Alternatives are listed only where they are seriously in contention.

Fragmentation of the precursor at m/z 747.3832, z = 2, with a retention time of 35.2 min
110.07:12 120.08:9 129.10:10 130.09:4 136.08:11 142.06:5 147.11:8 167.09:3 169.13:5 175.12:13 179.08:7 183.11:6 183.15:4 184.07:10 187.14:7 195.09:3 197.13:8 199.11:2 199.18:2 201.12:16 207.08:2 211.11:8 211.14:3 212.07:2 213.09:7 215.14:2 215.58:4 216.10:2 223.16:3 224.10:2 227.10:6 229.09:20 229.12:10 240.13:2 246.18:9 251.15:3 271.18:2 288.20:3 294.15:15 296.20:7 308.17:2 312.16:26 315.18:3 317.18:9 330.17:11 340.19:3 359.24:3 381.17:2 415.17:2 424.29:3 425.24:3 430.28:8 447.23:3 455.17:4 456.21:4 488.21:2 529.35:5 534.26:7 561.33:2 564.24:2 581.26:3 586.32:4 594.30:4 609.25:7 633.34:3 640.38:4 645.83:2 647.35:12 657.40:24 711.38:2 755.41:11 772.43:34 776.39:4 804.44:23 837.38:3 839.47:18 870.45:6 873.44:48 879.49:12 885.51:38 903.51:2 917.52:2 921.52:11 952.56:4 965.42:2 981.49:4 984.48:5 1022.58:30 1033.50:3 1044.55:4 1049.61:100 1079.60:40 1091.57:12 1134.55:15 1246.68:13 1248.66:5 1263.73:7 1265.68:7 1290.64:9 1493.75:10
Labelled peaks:
m/z 175.12: y1
m/z 288.20: y2
m/z 359.24: y3
m/z 430.28: y4
m/z 529.35: y5
m/z 657.40: y6
m/z 772.43: y7
m/z 885.51: y8
m/z 1022.58: y9
m/z 1079.60: y10
m/z 1265.68: y11
m/z 633.34: y11(2+)
m/z 229.09: b2
m/z 415.17: b3
m/z 609.25: b5
m/z 965.42: b8
m/z 271.18: y2-NH3
m/z 640.38: y6-NH3
m/z 1248.66: y11-NH3
m/z 212.07: b2-NH3
m/z 455.17: b4-NH3
m/z 581.26: a5
m/z 308.17: GHL internal
m/z 381.17: WGH internal
m/z 110.07: immonium H
Potential peptides:
- [Carbamidomethyl]-GNWGHLDQVAALR (prob. 65%)
Neutral mass: 1492.752 Da

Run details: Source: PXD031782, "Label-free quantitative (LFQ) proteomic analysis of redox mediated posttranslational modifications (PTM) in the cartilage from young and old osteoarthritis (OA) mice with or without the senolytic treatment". This one is from Mus musculus. Sample conditions: strain: C57BL/6; material: knee joint cartilage; health: osteoarthritis (anterior cruciate ligament transection). Protease used: trypsin. Measured on Q Exactive HF.